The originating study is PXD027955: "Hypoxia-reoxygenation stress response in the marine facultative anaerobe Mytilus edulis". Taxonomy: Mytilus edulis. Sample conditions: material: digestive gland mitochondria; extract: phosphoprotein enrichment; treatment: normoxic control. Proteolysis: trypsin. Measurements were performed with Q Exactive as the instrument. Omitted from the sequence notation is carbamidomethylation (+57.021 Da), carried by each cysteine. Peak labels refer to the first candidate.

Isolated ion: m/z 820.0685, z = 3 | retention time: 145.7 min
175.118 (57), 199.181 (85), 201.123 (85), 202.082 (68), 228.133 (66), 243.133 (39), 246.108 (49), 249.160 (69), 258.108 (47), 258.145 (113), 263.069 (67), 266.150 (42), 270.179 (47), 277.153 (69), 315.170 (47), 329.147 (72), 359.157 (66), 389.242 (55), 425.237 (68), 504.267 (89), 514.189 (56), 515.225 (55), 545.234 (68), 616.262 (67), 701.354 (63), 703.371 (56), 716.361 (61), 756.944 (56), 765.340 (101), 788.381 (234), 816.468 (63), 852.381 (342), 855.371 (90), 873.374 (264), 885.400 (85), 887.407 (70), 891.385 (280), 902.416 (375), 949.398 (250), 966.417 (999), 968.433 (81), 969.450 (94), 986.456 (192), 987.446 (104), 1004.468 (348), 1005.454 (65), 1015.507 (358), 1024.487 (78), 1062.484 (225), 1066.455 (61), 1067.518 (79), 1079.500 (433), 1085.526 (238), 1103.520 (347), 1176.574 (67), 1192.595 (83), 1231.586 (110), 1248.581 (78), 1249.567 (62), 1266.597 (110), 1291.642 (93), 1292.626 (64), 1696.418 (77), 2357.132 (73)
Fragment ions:
  389.242 y3 +IEK
  504.267 y4 +D
  765.340 y6 +NM(+15.99)
  852.381 y7 +S
  966.417 y8 +N
  1079.500 y9 +I
  1192.595 y10 +L
  246.108 b3 +SGT
  891.385 b8
  1004.468 b9 +I
  1103.520 b10 +V
  1266.597 b11 +Y
  258.145 y2-H2O
  788.381 y7-CH4SO
  902.416 y8-CH4SO
  949.398 y8-NH3
  1015.507 y9-CH4SO
  1062.484 y9-NH3
  329.147 b4-H2O
  515.225 b5-H2O
  616.262 b6-H2O
  873.374 b8-H2O
  986.456 b9-H2O
  987.446 b9-NH3
  1085.526 b10-H2O
  1248.581 b11-H2O
  1249.567 b11-NH3
  202.082 internal-NS
  228.133 internal-IN
  243.133 internal-EI
  249.160 internal-YL-CO
  258.108 internal-QE
  263.069 internal-M(+15.99)D
  277.153 internal-YL
  359.157 internal-TQE
  545.234 internal-WTQE
Top candidate: SGTTWTQEIVYLINSNM(+15.99)DIEK [almost certain]
Molecular formula: C107H168N26O38S | Error: +4.2 ppm | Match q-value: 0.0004 | Observed mass: 2457.184 Da | Stretches of unproven order: S1-T3, T4-E8, N16-M17, I19-K21